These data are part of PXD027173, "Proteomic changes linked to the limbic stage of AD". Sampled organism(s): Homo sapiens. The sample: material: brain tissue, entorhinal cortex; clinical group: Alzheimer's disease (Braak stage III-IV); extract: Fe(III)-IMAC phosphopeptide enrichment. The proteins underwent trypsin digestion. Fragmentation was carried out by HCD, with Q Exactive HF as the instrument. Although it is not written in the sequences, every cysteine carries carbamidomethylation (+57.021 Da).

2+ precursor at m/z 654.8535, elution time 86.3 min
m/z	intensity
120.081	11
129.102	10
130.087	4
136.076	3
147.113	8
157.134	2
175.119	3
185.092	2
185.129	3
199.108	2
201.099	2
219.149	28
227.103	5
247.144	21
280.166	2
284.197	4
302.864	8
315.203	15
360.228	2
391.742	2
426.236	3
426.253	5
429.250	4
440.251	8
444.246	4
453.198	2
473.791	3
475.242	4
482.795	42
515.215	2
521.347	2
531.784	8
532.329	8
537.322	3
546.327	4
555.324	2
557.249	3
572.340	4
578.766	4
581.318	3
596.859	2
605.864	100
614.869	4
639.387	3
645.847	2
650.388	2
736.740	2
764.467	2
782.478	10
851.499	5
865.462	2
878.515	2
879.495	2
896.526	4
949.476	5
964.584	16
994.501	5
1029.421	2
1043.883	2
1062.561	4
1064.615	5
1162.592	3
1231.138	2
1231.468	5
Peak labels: 605.864 = parent-98^2, 482.795 = y9-98^2, 219.149 = a2, 247.144 = b2, 964.584 = y9-98, 315.203 = y3, 120.081 = Imm-F, 782.478 = y7, 129.102 = y1-18, 532.329 = y10-98^2, 147.113 = y1, 531.784 = y9^2, 426.253 = y8-98^2, 851.499 = y8-98, 994.501 = b8, 227.103 = internal EP, 1064.615 = b10-98, 949.476 = y8, 572.340 = y5, 896.526 = b8-98, 429.250 = b4-98, 130.087 = y1-17, 475.242 = y8^2, 444.246 = y4, 1062.561 = y9, 1162.592 = b10, 639.387 = b6-98, 426.236 = y4-18, 581.318 = y10^2, 360.228 = b3, 764.467 = y7-18, 391.742 = y7^2, 865.462 = b7, 199.108 = internal EP-28, 645.847 = parent-18^2
Match: FVLS(ph)PIKEPAK 99%
Modifications: phosphorylation on S4
Elemental formula: C59H98N13O18P
Calculated monoisotopic mass: 1307.6890 Da
Precursor error: +2.6 ppm
Backbone bonds with an ion: 8 of 10
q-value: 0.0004
Source protein: Synaptopodin (SYNPO, Q8N3V7)
Protein positions: 816-826
Protein's organism: Homo sapiens
Peptide ends: one end was not made by the enzyme
Stretches of unproven order: P5-I6, P9-A10